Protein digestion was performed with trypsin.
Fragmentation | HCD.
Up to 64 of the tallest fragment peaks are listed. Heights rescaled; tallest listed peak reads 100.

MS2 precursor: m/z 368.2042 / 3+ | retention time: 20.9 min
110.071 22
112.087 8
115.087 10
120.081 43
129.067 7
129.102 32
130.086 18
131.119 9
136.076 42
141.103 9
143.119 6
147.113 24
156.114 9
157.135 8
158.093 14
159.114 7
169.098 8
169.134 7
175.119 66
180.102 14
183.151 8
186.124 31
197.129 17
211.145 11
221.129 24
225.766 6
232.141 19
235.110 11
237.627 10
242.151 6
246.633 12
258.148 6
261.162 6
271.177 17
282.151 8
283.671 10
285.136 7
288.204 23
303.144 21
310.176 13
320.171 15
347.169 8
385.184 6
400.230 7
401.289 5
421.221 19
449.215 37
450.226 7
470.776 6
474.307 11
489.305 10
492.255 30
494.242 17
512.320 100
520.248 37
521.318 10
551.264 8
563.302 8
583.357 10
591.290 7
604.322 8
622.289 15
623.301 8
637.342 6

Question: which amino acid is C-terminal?
That is arginine (R).

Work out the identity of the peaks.
- 175.119: y1 +R
- 288.204: y2 +I
- 401.289: y3 +I
- 512.320: y4 +E(-h2o)
- 583.357: y5 +A
- 320.171: b2 +YR
- 449.215: b3 +E
- 520.248: b4 +A
- 591.290: b5 +A
- 158.093: y1-NH3
- 271.177: y2-NH3
- 283.671: y5-NH3(2+)
- 303.144: b2-NH3
- 421.221: a3
- 492.255: a4
- 112.087: Imm-R-NH3
- 136.076: Imm-Y

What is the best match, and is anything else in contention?
YREAAE(-h2o)IIR, probability 0.90

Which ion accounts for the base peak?
At m/z 512.320 the ion is y4, which denotes the last 4 residues (EIIR), charge 1+.

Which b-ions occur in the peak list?
b2, b3, b4 and b5.

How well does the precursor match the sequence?
-2.1 ppm, based on a calculated m/z of 368.2050.